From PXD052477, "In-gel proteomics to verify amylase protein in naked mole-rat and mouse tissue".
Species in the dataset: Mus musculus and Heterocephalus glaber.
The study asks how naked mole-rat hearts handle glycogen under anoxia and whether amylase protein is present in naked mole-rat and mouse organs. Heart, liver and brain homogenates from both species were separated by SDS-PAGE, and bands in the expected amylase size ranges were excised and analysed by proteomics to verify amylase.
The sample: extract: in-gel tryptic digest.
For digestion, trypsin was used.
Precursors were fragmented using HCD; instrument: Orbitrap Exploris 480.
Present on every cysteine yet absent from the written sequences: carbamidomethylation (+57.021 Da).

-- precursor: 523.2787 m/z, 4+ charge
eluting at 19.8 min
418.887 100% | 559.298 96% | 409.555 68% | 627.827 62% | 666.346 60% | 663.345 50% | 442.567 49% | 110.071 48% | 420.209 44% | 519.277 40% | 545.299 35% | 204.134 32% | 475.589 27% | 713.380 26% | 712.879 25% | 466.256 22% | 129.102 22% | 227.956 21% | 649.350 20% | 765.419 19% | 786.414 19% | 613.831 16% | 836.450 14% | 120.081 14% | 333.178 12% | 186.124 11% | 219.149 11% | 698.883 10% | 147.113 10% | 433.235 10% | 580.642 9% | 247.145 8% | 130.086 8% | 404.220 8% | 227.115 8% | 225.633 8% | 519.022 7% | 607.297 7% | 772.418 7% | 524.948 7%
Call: SRPHEGTRPVHAVFVSEGK
P(correct): 99%
Lower-ranked matches: -
Monoisotopic mass: 2089.0817 Da
Backbone bonds with an ion: 10 of 18
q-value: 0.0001
From protein: Coronin (Coro1a, G5BRC3)
Stretches of unproven order: S1-E5, G6-V10
Peaks accounted for: {"imm(H)": 110.071, "imm(F)": 120.081, "y1-H2O+": 129.102, "y1-NH3+": 130.086, "y1+": 147.113, "y2-H2O+": 186.124, "y2+": 204.134, "VF-CO internal": 219.149, "b2-NH3+": 227.115, "VF internal": 247.145, "y3+": 333.178, "b11+++": 418.887, "y4+": 420.209, "b12+++": 442.567, "b13+++": 475.589, "p-NH3++++": 519.022, "y5+": 519.277, "b10++": 559.298, "b5+": 607.297, "b11++": 627.827, "b12++": 663.345, "y6+": 666.346, "b13++": 712.879, "b13++ M+1": 713.380, "y7+": 765.419, "b14++": 786.414, "y8+": 836.450}